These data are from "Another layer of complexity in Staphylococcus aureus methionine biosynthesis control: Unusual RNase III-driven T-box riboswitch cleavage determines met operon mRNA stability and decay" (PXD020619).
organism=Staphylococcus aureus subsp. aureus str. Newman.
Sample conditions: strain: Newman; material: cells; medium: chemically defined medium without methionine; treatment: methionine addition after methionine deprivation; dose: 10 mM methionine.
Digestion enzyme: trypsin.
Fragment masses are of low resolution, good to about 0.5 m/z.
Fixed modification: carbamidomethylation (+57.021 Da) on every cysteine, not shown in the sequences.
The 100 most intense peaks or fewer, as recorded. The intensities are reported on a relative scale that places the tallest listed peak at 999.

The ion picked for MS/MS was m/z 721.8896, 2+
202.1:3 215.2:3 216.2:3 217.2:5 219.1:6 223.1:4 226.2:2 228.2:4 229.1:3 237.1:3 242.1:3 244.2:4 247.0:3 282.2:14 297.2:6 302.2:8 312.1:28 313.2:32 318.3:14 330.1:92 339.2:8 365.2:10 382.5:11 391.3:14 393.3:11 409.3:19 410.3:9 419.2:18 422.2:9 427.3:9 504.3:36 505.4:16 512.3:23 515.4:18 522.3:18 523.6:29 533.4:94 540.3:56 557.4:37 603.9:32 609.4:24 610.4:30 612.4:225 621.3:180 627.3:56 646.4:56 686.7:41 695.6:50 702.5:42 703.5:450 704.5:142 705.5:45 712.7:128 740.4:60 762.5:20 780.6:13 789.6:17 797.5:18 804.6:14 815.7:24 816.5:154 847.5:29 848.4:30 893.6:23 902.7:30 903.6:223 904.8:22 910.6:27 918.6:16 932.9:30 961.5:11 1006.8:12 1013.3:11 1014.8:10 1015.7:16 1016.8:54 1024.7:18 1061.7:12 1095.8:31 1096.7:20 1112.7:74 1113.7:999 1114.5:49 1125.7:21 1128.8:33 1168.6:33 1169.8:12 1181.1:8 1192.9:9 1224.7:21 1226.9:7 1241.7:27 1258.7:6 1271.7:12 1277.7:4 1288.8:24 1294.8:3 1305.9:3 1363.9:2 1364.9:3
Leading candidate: SNQPLSLGLNTYK[+8.0142] - confident
Theoretical neutral mass: 1441.7656 Da
Precursor error: -0.7 ppm
Intensity explained: 76%
Bonds covered: 10 of 12
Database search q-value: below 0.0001
Taxon: Staphylococcus aureus
Observed mass: 1441.765 Da
Fragment annotation: 533.4 -> y4, 646.4 -> y5, 703.5 -> y6, 816.5 -> y7, 903.6 -> y8, 1016.8 -> y9, 1113.7 -> y10, 557.4 -> y10++, 1241.7 -> y11, 621.3 -> y11++, 330.1 -> b3, 540.3 -> b5, 627.3 -> b6, 740.4 -> b7, 910.6 -> b9, 1125.7 -> b11, 1288.8 -> b12, 1095.8 -> y10-H2O, 1224.7 -> y11-NH3, 612.4 -> y11-H2O++, 312.1 -> b3-H2O, 313.2 -> b3-NH3, 609.4 -> b6-H2O, 610.4 -> b6-NH3, 893.6 -> b9-NH3, 512.3 -> a5, 712.7 -> p-H2O++, 704.5 -> y6 iso1, 904.8 -> y8 iso1, 1096.7 -> y10-H2O iso1, 1114.5 -> y10 iso1